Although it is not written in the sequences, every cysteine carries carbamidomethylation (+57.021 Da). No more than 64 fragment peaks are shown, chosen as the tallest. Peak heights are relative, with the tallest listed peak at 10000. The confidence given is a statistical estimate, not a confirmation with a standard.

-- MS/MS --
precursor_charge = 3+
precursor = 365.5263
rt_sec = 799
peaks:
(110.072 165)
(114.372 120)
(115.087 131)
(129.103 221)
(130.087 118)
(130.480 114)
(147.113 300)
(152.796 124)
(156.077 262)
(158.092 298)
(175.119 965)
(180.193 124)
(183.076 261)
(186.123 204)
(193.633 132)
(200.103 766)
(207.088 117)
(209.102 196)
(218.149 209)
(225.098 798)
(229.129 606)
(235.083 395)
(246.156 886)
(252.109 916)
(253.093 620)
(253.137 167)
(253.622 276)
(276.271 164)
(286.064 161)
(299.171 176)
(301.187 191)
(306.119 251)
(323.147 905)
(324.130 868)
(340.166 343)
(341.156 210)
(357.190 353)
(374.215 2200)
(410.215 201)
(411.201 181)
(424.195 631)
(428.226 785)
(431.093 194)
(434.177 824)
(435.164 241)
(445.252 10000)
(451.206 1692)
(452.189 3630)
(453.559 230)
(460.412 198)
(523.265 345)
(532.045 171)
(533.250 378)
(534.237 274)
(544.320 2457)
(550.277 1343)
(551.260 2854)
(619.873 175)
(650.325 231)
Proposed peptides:
  N[Deamidated]HAQVVAQAR, toss-up, 50%
  NHAQ[Deamidated]VVAQAR, toss-up, 40%
Positional isomers that this scan does not fully resolve.
From protein: Phosphoglycerate kinase 2 (PGK2, P07205); Location: 323-332; Protein's organism: Homo sapiens; Measured neutral mass: 1093.557 Da
Matched peaks, taking the likeliest candidate:
- immonium H, 110.072
- y1-17, 158.092
- y1, 175.119
- internal AQ, 200.103
- internal HA, 209.102
- a2, 225.098
- y2-17, 229.129
- b2-18, 235.083
- y2, 246.156
- b2, 253.093
- internal AQV, 299.171
- b3-18, 306.119
- b3, 324.130
- y3-17, 357.190
- y3, 374.215
- a4, 424.195
- y4-17, 428.226
- b4-18, 434.177
- b4-17, 435.164
- y4, 445.252
- b4, 452.189
- a5, 523.265
- b5-18, 533.250
- y5, 544.320
- b5, 551.260
- b6, 650.325

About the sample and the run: The sample was prepared from Homo sapiens. Protease used: trypsin. Method used for fragmentation: HCD.